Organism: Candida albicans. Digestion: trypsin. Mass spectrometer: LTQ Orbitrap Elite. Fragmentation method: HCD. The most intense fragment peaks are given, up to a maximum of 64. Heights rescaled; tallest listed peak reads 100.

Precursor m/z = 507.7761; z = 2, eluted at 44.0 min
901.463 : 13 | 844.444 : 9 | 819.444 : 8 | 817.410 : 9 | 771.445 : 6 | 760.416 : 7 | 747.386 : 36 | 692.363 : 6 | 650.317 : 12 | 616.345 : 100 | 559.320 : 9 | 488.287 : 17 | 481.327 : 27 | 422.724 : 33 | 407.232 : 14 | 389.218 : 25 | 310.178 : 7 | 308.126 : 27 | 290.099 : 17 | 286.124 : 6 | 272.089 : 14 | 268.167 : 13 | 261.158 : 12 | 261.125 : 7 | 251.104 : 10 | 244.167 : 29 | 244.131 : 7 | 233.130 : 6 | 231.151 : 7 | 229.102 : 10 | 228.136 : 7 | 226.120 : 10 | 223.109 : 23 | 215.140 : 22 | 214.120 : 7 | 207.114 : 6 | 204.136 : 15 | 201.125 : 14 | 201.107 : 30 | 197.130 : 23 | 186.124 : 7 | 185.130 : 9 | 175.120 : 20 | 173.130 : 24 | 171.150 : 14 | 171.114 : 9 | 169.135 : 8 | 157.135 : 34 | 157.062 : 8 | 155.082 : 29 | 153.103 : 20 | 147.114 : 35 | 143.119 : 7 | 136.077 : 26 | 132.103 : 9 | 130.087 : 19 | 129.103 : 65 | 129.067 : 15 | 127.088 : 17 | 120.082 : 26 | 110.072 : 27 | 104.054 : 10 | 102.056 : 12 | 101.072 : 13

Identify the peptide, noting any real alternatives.
  LGPMGAVGQGK [very strong, 99%]

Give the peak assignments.
147.114  y1
204.136  y2
389.218  y4
488.287  y5
559.320  y6
616.345  y7
747.386  y8
844.444  y9
422.724  y9^2
901.463  y10
171.114  b2
268.167  b3
129.103  y1-18
130.087  y1-17
186.124  y2-18
153.103  b2-18
143.119  a2
228.136  int. GAV
286.124  int. GPM
101.072  imm(Q)
104.054  imm(M)

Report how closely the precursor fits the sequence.
The error is +4.8 ppm, given a calculated m/z of 507.7737.

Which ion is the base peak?
The signal at m/z 616.345 is annotated y7: the last 7 residues (GAVGQGK), charge 1+.

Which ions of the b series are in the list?
b2 and b3.

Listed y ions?
y1, y2, y4, y5, y6, y7, y8, y9 and y10.